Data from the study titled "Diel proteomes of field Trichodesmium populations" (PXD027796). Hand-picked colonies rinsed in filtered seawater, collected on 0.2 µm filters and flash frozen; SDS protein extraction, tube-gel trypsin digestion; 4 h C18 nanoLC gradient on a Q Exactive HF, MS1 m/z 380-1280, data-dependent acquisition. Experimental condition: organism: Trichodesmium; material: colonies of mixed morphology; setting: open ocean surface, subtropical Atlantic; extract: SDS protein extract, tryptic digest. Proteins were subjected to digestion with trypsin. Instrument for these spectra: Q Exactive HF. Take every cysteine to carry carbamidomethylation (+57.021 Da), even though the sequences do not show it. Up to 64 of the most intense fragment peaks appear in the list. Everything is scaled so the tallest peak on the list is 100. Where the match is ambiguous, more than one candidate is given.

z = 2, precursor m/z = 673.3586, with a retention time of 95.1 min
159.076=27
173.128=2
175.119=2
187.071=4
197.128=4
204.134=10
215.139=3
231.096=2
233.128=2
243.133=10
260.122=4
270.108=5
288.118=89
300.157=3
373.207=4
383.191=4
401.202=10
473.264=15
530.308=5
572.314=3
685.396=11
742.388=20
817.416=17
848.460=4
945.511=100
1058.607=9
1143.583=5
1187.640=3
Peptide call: TGQ(+0.98)LPYLRPDGK - near certain
PTMs: deamidation on Q3; Formula: C60H96N16O19; Precursor mass error: -0.8 ppm; Explained intensity: 88%; Bonds covered: 7 of 11; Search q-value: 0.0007
Assignments: 204.13 y2, 572.31 y5, 685.40 y6, 848.46 y7, 945.51 y8, 473.26 y8++, 1187.64 y10, 159.08 b2, 288.12 b3, 401.20 b4, 270.11 b3-H2O, 383.19 b4-H2O, 260.12 a3, 373.21 a4, 187.07 int. GQ(+0.98), 215.14 int. Q(+0.98)L-CO, 243.13 int. Q(+0.98)L, 300.16 int. GQ(+0.98)L, 530.31 int. PYLR, 742.39 int. PYLRPD